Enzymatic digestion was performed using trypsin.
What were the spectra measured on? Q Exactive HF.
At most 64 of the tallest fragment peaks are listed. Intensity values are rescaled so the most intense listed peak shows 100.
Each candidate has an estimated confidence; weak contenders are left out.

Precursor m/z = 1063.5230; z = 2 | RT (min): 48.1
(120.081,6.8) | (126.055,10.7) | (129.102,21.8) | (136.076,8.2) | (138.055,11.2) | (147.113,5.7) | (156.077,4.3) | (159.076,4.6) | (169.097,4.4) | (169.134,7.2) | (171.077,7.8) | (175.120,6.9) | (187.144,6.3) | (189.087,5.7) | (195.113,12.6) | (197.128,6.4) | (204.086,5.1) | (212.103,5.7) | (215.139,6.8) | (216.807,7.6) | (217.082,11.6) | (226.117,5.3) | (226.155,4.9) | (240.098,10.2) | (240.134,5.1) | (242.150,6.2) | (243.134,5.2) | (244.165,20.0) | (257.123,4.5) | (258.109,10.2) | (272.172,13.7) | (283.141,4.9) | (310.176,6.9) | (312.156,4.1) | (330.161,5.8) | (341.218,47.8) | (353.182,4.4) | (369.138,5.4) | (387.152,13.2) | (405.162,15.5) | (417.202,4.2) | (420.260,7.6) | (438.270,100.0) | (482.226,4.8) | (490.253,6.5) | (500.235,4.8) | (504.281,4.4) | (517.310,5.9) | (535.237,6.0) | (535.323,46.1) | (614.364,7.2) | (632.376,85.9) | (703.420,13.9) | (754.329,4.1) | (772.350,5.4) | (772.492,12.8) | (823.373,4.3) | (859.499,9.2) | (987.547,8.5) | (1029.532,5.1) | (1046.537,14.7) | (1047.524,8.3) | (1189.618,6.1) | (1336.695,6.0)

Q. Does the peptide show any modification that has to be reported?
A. No modification to report.

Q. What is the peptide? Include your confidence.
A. TSSEIANSFSDGAGVAPPPPPK, 0.99

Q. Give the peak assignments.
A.
120.081,immonium F
129.102,y1-H2O
147.113,y1
169.097,AP internal
171.077,b2-H2O
189.087,b2
195.113,PP internal
215.139,EI-CO internal
217.082,SE internal
226.155,y2-H2O
243.134,EI internal
244.165,y2
258.109,b3-H2O
341.218,y3
387.152,b4-H2O
405.162,b4
420.260,y4-H2O
438.270,y4
500.235,b5-H2O
535.323,y5
632.376,y6
703.420,y7
772.350,b8-H2O
859.499,y9
1189.618,y13
1336.695,y14

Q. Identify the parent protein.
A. Actin cytoskeleton-regulatory complex protein pan1 (pan1, Q4WG58, Aspergillus fumigatus), residues 130 to 151 (other genes whose proteins hold it: 3).

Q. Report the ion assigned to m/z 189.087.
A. Assignment for m/z 189.087: b2, i.e. the first 2 residues (TS), charge 1+.